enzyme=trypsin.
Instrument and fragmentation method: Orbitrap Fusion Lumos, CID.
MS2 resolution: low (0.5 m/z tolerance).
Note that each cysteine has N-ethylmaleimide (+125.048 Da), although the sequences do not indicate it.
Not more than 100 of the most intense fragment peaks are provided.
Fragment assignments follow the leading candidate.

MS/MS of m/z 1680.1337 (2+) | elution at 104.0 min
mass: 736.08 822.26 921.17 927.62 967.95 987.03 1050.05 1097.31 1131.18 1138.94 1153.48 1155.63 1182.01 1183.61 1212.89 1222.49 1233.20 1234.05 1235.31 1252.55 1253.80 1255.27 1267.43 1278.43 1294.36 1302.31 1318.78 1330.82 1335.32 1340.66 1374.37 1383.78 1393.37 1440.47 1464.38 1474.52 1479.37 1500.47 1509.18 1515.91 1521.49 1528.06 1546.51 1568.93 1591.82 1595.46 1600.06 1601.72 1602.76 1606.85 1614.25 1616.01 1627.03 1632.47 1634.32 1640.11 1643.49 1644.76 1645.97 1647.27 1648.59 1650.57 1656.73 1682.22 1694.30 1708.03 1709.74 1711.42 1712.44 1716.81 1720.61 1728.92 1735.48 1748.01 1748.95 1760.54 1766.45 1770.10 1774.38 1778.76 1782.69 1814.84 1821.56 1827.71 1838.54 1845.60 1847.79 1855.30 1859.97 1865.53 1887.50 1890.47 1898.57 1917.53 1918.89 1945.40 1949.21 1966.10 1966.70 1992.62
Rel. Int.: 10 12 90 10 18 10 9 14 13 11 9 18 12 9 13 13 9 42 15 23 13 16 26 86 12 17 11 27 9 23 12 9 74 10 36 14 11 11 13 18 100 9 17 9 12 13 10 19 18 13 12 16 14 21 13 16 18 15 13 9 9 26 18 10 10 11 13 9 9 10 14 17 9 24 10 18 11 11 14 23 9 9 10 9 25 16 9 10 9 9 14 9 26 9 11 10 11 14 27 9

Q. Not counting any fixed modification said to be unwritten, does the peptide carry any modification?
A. No modification to report.

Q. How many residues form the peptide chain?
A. Number of residues: 25.

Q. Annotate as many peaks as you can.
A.
m/z 921.17: y6
m/z 1153.48: b9
m/z 1235.31: b10-NH3
m/z 1252.55: b10
m/z 1278.43: y8
m/z 1335.32: b11-H2O
m/z 1393.37: y9
m/z 1464.38: y10
m/z 1521.49: y11
m/z 1650.57: y12
m/z 1709.74: b13
m/z 1778.76: y13
m/z 1821.56: b14-NH3
m/z 1838.54: b14
m/z 1966.70: b16

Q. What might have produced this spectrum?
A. LCECGPDGQVTCQEGADCEPYEECR - confident

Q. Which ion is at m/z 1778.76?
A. m/z 1778.76 is identified as y13, representing the last 13 residues (QEGADCEPYEECR), charge 1+.